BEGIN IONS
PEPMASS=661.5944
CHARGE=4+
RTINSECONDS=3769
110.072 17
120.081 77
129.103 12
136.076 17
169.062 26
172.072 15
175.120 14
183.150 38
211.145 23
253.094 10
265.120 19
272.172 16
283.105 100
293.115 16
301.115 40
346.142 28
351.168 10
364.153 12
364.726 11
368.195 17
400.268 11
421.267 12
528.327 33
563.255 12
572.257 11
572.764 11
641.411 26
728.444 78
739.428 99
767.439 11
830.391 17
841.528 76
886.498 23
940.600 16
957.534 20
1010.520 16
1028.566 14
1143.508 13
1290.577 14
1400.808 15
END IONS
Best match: EGNLPLYGFHDPESFVLSIQKPR, very strong, 99%
Formula: C122H183N31O35
Bonds covered: 10 of 22
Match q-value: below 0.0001
Precursor neutral mass: 2642.348 Da
Order not fixed by the main ion series: E1-N3, L4-L6, Y7-F15
Fragment matches: 283.105: b3-H2O+; 728.444: y6+; 120.081: imm. F; 841.528: y7+; 301.115: b3+; 183.150: int LP-CO; 528.327: y4+; 169.062: b2-H2O+; 641.411: y5+; 211.145: int LP; 136.076: imm. Y; 110.072: imm. H; 272.172: y2+; 940.600: y8+; 1010.520: y17++; 172.072: int GN; 175.120: y1+; 421.267: y7++; 400.268: y3+; 364.726: y6++; 253.094: int HD
Likely also present: EYAAFPAPWLR [z=2] - 293.115: b2+; 364.153: b3+; 739.428: y6+; 886.498: y7+; 957.534: y8+; 1028.566: y9+

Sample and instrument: Enzymatic digestion was performed using trypsin. Precursors were fragmented using HCD.